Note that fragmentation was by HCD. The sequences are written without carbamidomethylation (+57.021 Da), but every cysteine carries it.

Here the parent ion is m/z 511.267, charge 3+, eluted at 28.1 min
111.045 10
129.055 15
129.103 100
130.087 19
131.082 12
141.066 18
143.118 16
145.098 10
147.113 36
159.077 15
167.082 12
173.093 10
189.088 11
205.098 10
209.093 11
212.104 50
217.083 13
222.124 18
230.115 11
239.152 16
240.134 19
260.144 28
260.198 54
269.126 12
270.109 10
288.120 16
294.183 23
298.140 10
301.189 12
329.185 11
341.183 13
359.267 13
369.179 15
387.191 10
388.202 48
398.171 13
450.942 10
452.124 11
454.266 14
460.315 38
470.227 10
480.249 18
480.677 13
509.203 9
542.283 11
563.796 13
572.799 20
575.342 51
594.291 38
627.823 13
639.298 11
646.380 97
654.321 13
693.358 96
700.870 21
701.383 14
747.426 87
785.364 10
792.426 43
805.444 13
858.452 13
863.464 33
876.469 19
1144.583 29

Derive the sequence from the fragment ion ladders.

The neutral mass of the precursor (m/z 511.267, 3+) is 1530.779 Da.

y series (read from the C-terminus; start 19.018, water plus a proton):
y1 147.113: +128.095 = K
y2 260.198: +113.085 = L/I
y3 359.267: +99.069 = V
y4 460.315: +101.048 = T
y5 575.342: +115.027 = D
y6 646.380: +71.038 = A
y7 747.426: +101.046 = T
y8 876.469: +129.043 = E
y 1144.583: +268.114 = a gap that could be H + M
Step from the final y ion to the whole peptide (MH+): 387.20 = an open gap

Beginning at a proton (1.007), read the b ions from the N-terminus:
b2 260.144: +259.137 = a gap that could be K + M
b3 388.202: +128.058 = Q
b5 542.283: +154.081 = a gap that could be G + P
b7 785.364: +243.081 = a gap that could be D + Q, or E + N, or G + W

From b 542.283, y 876.469 and the neutral mass: 114.04 = N

Sequence with mass gaps: <259.137>Q<154.081>NETADTVLK. Any L could be I.

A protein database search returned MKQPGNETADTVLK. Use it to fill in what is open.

Gap 259.137 -> MK (259.135)
Gap 154.081 -> PG (154.074)
Whole peptide: calculated 1530.771 Da, measured 1530.779.

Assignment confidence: very strong, 99%
Assigned peaks:
129.103	y1-H2O
130.087	y1-NH3
145.098	internal TA-CO
147.113	y1
173.093	internal TA
189.088	internal DT-CO
217.083	internal DT
260.144	b2
260.198	y2
269.126	internal PGN
270.109	internal TAD-H2O
288.120	internal TAD
359.267	y3
387.191	internal ADTV
388.202	b3
398.171	internal PGNE
460.315	y4
470.227	b9-H2O²⁺
542.283	b5
563.796	y11-H2O²⁺
572.799	y11²⁺
575.342	y5
627.823	y12-H2O²⁺
639.298	b6-NH3
646.380	y6
700.870	y13²⁺
747.426	y7
785.364	b7
858.452	y8-H2O
876.469	y8
1144.583	y11